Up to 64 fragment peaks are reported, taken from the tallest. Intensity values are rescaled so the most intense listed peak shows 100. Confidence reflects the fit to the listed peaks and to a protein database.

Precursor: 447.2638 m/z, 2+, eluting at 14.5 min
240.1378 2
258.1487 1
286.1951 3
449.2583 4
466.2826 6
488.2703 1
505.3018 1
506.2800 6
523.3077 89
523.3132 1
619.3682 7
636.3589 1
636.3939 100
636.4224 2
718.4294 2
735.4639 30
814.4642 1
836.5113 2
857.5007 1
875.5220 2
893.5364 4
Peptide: GTVLGYKR, almost certain
PTMs: none
Molecular formula: C40H68N12O11
Calculated mass: 892.5131 Da
Precursor error: -0.0 ppm
Bond coverage: 5 of 7
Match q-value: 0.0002
Precursor neutral mass: 892.513 Da
Residues the ladder does not order: Y6-R8
Annotated peaks:
240.1378	b3-H2O
258.1487	b3
286.1951	y2-NH3
449.2583	y3-NH3
466.2826	y3
506.2800	y4-NH3
523.3077	y4
619.3682	y5-NH3
636.3939	y5
718.4294	y6-NH3
735.4639	y6
836.5113	y7
893.5364	p

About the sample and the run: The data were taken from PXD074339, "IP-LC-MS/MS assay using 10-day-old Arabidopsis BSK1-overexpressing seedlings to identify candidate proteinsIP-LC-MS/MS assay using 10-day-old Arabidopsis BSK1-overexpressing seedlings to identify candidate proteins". Species: Arabidopsis thaliana. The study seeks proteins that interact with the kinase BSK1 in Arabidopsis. The sample: material: seedlings; time: 10 days; extract: anti-GFP immunoprecipitation. Protein digestion was performed with trypsin. These are CID spectra acquired on timsTOF Pro.